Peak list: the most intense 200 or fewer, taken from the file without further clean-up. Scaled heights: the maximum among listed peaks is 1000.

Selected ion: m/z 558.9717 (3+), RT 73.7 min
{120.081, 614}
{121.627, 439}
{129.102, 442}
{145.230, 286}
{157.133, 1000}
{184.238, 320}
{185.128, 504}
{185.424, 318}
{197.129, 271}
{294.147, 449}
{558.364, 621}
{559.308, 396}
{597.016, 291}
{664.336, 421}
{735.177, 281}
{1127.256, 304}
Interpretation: AIQTIELELQEIM(ox)K - 60%
Neutral mass: 1673.893 Da
Explained peaks: [(157.133, "a2"), (185.128, "b2"), (294.147, "y2"), (129.102, "y1-H2O"), (664.336, "y5")]

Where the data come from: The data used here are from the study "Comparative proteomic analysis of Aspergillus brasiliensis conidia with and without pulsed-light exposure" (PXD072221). The sample originates from Aspergillus brasiliensis CBS 101740. Sample conditions: strain: CBS 101740; material: conidia; treatment: pulsed light; dose: 1.24 J/cm2. Proteins were proteolysed with trypsin. Mass spectrometer: Q Exactive HF.